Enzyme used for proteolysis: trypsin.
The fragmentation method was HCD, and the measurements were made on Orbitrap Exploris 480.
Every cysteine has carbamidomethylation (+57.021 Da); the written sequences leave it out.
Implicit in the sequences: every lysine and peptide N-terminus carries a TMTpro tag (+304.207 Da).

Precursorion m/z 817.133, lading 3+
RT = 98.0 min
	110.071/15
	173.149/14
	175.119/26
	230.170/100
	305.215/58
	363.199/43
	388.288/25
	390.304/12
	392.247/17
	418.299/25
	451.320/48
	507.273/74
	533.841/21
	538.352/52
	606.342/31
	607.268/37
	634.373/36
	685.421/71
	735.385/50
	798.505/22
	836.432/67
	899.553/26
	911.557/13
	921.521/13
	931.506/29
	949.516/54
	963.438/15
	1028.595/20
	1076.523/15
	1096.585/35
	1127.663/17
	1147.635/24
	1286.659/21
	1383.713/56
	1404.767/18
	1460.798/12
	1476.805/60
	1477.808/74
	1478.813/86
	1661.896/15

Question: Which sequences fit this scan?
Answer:
* LTDKPPLLIQDEDSTR (0.99)

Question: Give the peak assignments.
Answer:
y(1) 175.119
cleaved tag 305.215
y(3) 363.199
a(1) 390.304
b(1) 418.299
b(4)(2+) 533.841
y(5) 607.268
b(3) 634.373
y(8) 963.438
y(9) 1076.523
y(11) 1286.659
y(12) 1383.713